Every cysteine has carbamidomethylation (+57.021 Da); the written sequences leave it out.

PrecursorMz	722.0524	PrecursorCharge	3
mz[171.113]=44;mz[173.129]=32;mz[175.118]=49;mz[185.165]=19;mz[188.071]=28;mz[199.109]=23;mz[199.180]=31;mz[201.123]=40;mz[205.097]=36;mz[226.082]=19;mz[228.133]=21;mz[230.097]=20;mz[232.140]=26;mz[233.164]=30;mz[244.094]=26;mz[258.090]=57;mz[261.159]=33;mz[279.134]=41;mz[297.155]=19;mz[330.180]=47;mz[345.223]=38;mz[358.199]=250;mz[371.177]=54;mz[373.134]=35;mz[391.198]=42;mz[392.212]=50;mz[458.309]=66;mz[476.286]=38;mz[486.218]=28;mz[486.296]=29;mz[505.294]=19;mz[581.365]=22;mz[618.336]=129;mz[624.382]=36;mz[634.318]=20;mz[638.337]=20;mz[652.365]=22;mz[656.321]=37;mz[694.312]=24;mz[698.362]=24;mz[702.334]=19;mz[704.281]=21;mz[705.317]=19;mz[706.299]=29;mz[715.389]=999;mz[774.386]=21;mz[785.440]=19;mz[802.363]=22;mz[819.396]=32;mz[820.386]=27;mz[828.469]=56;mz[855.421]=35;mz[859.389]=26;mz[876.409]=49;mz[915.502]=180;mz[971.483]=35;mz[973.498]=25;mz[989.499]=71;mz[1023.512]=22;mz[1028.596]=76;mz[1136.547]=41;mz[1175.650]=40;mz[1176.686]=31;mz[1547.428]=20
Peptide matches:
1. GLYGINEEIFLSIPCILGR (prob. 0.99)
Formula: C99H158N24O28S; Error: -2.1 ppm; Precursor neutral mass: 2163.135 Da
Fragment assignments: 715.389 is y6+, 358.199 is y6++, 915.502 is y8+, 618.336 is b6+, 1028.596 is y9+, 989.499 is b9+, 458.309 is y4+, 258.090 is int PC, 828.469 is y7+, 371.177 is int IPC, 876.409 is b8+, 175.118 is y1+, 171.113 is b2+, 391.198 is b4+, 1136.547 is b10+, 201.123 is int LS, 1175.650 is y10+, 345.223 is y3+, 373.134 is int NEE, 971.483 is b9-H2O+, 261.159 is int IF, 173.129 is int LS-CO, 233.164 is int IF-CO, 486.218 is int INEE, 859.389 is b8-NH3+, 232.140 is y2+, 244.094 is int NE, 698.362 is y6-NH3+, 228.133 is int IN, 230.097 is int PC-CO, 226.082 is int NE-H2O

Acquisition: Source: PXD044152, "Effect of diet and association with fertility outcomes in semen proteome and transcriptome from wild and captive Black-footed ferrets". Taxonomy: Mustela nigripes. Semen from wild and captive black-footed ferrets kept on different diets (wild prairie dog diet, control horsemeat diet, vitamin E supplemented diet, carcass diet) was profiled by proteomics and transcriptomics to explore links between diet, captivity and fertility. For proteomics, semen from animals of the same diet group was pooled because protein amounts were small. Sample conditions: material: semen (pooled by diet group); method: C18 nanoLC 60 min, Orbitrap Exploris 480, data-dependent acquisition. The digesting enzyme was trypsin.